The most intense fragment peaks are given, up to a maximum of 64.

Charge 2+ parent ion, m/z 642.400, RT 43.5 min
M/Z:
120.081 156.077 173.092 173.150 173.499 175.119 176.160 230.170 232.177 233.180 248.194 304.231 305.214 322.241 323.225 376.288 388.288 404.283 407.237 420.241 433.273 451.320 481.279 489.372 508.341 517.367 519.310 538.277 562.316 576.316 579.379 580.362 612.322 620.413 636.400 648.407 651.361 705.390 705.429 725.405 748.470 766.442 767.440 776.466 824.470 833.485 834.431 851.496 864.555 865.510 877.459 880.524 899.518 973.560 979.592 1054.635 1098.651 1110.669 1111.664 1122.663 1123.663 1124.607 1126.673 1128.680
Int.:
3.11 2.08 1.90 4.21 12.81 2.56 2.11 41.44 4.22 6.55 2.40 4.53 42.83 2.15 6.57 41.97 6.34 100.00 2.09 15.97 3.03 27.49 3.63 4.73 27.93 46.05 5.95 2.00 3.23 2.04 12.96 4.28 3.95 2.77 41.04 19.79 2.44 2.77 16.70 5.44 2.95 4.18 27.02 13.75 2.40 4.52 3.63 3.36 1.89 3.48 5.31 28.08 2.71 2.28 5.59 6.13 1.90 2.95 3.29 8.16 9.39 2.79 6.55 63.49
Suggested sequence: (tmtpro)-VIMGAGK(tmtpro)
P(correct): 99%
Elemental formula: C45[13C]14H104N10[15N]4O14S; Cleavages seen: 6 of 6; Observed mass: 1282.785 Da; Residues whose order the peaks leave open: none
What each peak is: 305.214 = tag ion, 376.288 = a1, 404.283 = b1, 451.320 = y1, 489.372 = a2, 508.341 = y2, 517.367 = b2, 579.379 = y3, 620.413 = a3, 636.400 = y4, 648.407 = b3, 705.429 = b4, 748.470 = a5, 767.440 = y5, 776.466 = b5, 833.485 = b6, 880.524 = y6

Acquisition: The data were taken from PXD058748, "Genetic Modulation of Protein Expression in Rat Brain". The sample derives from Rattus norvegicus. Recorded for this sample: material: whole brain. For digestion, trypsin was used. How were the spectra acquired? On Orbitrap Fusion, using HCD.